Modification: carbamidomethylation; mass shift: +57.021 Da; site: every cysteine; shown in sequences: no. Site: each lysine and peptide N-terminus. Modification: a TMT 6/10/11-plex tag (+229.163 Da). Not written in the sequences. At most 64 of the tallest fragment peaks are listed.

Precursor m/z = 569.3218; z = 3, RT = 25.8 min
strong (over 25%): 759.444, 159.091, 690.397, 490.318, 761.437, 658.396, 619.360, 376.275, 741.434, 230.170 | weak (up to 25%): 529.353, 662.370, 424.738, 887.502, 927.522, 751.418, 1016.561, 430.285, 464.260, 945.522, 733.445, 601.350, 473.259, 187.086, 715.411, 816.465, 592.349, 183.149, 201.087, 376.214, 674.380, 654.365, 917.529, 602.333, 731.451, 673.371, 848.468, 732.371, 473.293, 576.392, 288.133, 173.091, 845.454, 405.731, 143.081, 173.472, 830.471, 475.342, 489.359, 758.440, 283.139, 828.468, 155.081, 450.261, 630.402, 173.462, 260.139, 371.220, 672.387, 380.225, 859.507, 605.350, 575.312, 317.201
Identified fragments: 376.28: y1; 490.32: y2; 619.36: y3; 690.40: y4; 761.44: y5; 317.20: b1; 430.29: b2; 529.35: b3; 658.40: b4; 759.44: b5; 945.52: b6; 1016.56: b7; 473.29: y2-NH3; 601.35: y3-H2O; 602.33: y3-NH3; 672.39: y4-H2O; 673.37: y4-NH3; 741.43: b5-H2O; 630.40: a4; 731.45: a5; 917.53: a6; 143.08: AA internal; 173.09: AE-CO internal; 201.09: AE internal; 260.14: TW-CO internal; 288.13: TW internal; 159.09: imm(W); 230.17: tag ion
Candidate sequences:
1. SLVETWAAENK (0.99)
Explained intensity: 73%
Bonds covered: 10 of 10
Measured neutral mass: 1704.944 Da
Residues the ladder does not order: none
Looks chimeric with: VFEGVPPPYDK (3+), giving 605.35: b3; 654.37: y3; 662.37: b4; 751.42: y4; 848.47: y5

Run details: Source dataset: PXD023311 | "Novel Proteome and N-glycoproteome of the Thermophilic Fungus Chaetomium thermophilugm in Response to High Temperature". Biological source: Thermochaetoides thermophila. Sample conditions: strain: CGMCC 3.17990; material: mycelium; medium: CCM medium; time: 3 days growth; temperature: 30, 50 and 55 °C mixed in one TMT set; fraction: 2. Proteins were proteolysed with trypsin. Instrument: Q Exactive Plus (fragmentation by HCD).